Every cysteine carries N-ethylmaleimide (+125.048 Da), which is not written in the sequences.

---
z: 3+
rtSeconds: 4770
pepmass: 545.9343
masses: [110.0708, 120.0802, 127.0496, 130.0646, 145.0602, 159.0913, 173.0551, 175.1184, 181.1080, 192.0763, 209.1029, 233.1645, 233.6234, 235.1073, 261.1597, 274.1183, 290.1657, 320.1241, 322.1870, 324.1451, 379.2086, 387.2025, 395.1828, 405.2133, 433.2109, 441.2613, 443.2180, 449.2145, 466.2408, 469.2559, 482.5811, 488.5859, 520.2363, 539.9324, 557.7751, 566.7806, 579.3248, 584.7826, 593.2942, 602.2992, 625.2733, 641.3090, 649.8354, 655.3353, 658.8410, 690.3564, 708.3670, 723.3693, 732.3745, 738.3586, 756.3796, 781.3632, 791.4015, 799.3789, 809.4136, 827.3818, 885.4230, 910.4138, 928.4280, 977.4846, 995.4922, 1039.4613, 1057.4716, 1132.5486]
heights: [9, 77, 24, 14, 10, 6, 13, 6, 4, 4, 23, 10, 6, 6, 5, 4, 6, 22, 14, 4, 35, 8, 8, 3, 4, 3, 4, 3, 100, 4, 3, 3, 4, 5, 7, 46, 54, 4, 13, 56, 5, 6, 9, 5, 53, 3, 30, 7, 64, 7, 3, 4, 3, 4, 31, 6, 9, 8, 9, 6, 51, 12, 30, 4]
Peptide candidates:
1. GDFLAHWTELSGFR [99%]
Mods: none | Precursor error: -1.9 ppm | Intensity explained: 89% | Bonds covered: 12 of 13 | Precursor neutral mass: 1634.781 Da | Order not shown by the fragments: G1-D2
Identified fragments: Imm-H 110.0708 | Imm-F 120.0802 | a2 145.0602 | Imm-W 159.0913 | b2 173.0551 | y1 175.1184 | internal AH-CO 181.1080 | internal AH 209.1029 | internal FL-CO 233.1645 | y4++ 233.6234 | internal FL 261.1597 | y5++ 290.1657 | b3 320.1241 | y2 322.1870 | internal HW 324.1451 | y3 379.2086 | internal AHW 395.1828 | y7++ 405.2133 | b4 433.2109 | y4-NH3 449.2145 | y4 466.2408 | internal FLAH 469.2559 | y12+++ 488.5859 | b9-H2O++ 520.2363 | p-H2O+++ 539.9324 | y9-H2O++ 557.7751 | y9++ 566.7806 | y5 579.3248 | y10-H2O++ 593.2942 | y10++ 602.2992 | b6 641.3090 | y11-H2O++ 649.8354 | y11++ 658.8410 | y6-H2O 690.3564 | y6 708.3670 | y12-H2O++ 723.3693 | y12++ 732.3745 | y7-H2O 791.4015 | y7 809.4136 | b7 827.3818 | b8-H2O 910.4138 | b8 928.4280 | y8-H2O 977.4846 | y8 995.4922 | b9-H2O 1039.4613 | b9 1057.4716 | y9 1132.5486

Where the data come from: Species in the dataset: Yarrowia lipolytica and Rhodotorula toruloides. Sample details: strain: IFO0880; material: cells; method: label-free data-dependent acquisition, Orbitrap Fusion Lumos. Proteolytic enzyme: trypsin. Note that fragmentation was by HCD.